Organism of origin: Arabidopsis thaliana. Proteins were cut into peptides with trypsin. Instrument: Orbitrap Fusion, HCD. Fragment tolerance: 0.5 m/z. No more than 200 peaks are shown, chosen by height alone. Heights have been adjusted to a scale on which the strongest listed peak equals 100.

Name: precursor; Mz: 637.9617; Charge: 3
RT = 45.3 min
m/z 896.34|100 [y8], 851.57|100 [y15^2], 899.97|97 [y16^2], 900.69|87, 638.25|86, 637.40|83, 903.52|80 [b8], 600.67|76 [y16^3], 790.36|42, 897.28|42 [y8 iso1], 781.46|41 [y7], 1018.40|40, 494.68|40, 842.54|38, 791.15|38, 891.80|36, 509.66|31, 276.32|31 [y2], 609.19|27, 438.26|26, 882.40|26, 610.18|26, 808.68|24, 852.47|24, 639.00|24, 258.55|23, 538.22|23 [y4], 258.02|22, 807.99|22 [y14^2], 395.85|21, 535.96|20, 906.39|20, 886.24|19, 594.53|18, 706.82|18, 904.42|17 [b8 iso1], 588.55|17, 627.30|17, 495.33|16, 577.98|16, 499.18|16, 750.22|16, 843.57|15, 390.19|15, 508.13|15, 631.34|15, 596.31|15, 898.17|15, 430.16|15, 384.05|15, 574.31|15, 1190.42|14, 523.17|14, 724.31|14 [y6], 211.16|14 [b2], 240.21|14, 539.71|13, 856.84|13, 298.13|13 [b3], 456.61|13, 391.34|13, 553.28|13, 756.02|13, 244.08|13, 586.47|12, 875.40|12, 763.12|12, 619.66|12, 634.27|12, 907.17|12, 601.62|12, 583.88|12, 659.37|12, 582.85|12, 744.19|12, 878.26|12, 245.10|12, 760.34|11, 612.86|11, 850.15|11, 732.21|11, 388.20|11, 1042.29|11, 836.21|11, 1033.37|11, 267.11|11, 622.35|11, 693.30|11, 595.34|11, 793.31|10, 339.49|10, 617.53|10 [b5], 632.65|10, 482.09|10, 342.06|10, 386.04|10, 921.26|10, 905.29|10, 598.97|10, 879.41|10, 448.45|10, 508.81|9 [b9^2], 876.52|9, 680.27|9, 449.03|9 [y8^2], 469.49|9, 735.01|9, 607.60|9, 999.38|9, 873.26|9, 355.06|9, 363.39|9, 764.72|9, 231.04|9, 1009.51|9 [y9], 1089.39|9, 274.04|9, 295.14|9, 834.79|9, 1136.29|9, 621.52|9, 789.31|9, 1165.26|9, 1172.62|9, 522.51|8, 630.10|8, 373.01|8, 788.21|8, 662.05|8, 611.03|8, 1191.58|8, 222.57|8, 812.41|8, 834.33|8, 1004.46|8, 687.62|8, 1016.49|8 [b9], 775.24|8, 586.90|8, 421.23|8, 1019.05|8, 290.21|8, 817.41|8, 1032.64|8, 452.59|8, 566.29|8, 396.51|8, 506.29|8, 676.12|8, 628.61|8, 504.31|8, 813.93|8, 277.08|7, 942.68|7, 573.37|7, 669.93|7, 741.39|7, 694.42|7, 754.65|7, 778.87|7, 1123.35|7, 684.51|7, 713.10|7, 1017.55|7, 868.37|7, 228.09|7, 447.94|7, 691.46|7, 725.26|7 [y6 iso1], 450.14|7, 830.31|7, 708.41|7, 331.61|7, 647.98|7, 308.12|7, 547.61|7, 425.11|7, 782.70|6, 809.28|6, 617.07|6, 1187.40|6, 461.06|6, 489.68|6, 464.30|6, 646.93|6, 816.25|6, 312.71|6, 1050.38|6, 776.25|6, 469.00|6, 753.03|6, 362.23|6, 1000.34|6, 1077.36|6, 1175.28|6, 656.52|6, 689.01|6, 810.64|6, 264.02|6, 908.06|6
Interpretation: LPSYRGDNIN(+0.98)GDAFDEK
How sure: 99%
Elemental formula: C82H122N22O31
Backbone bonds with an ion: 10 of 16
Measured neutral mass: 1910.863 Da
Order not shown by the fragments: Y4-R5, G6-N8, D12-A13, F14-D15, E16-K17